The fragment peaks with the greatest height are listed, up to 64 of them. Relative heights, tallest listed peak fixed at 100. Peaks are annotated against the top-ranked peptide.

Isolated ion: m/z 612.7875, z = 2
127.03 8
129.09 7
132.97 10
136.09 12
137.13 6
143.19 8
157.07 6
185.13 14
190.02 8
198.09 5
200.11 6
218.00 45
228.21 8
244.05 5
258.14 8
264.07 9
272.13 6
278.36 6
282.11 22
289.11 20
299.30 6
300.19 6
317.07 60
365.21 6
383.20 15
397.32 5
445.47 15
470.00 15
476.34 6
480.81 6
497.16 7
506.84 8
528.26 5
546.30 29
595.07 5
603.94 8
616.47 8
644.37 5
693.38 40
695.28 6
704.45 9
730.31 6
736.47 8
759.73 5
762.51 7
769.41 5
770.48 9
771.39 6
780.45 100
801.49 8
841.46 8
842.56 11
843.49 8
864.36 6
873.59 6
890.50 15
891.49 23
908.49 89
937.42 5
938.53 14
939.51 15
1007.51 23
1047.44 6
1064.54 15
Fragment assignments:
ion	m/z
y1	185.13
y2	282.11
y3	383.20
y4	546.30
y5	693.38
y6	780.45
y7	908.49
y8	1007.51
y9	1064.54
b2	218.00
b3	317.07
y3-18	365.21
y4-18	528.26
y7-18	890.50
y7-17	891.49
y9-17	1047.44
b2-18	200.11
a1	132.97
a2	190.02
a3	289.11
precursor-18(2+)	603.94
imm Y	136.09
Best candidate: C[Carbamidomethyl]GVQSFYTPR[Label:13C(6)15N(4)] (0.99)
Mods: carbamidomethylation on C1 and a heavy SILAC label on R10; Chemical formula: C47[13C]6H79N11[15N]4O16S; Precursor error: -2.3 ppm; Bond coverage: 9 of 9; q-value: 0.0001; Protein's organism: Homo sapiens; Measured neutral mass: 1223.560 Da

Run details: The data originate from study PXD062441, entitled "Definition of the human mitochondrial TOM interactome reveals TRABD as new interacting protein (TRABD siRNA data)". In terms of species, the sample is from Homo sapiens. Sample details: strain: HEK293 Flp-In T-REx; material: whole cell lysate; medium: SILAC DMEM high glucose with 10% dialyzed FBS; time: 72 h after siRNA transfection; silac mix: TRABD siRNA versus non-targeting siRNA. Peptides were produced with trypsin as the protease. Instrument and fragmentation method: Orbitrap Ascend, HCD. Fragments were measured at unit resolution, so match them within 0.5 m/z.